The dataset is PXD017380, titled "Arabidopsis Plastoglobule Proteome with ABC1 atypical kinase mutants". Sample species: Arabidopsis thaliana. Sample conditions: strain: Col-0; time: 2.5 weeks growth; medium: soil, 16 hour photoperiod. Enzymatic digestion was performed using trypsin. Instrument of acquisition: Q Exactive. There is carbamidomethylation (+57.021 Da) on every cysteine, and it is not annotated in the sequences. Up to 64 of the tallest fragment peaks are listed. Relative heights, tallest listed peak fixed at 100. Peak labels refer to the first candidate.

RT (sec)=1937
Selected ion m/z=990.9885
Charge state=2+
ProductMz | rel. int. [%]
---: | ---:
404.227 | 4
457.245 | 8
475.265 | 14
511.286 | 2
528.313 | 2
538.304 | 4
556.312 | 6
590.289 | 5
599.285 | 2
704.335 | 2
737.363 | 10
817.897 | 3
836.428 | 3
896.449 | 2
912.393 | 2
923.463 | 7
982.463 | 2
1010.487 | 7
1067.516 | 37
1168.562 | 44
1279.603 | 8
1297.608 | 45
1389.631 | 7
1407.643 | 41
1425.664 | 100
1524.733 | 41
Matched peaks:
mz,ion
404.227,y3 +TQR
475.265,y4 +A
590.289,y5 +D
737.363,y6 +F
836.428,y7 +V
923.463,y8 +S
1010.487,y9 +S
1067.516,y10 +G
1168.562,y11 +T
1297.608,y12 +E
1425.664,y13 +Q
1524.733,y14 +V
457.245,b4
556.312,b5 +V
1279.603,y12-H2O
1407.643,y13-H2O
704.335,y13-H2O²⁺
817.897,y15-H2O²⁺
538.304,b5-H2O
896.449,b8-H2O
528.313,a5
Suggested sequence: TINQVQETGSSVFDATQR (very strong)
Molecular formula: C82H133N25O32 | Calculated monoisotopic mass: 1979.9548 Da | Backbone bonds with an ion: 12 of 17 | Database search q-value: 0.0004 | Neutral mass: 1979.962 Da | Order not shown by the fragments: T1-Q4, T16-R18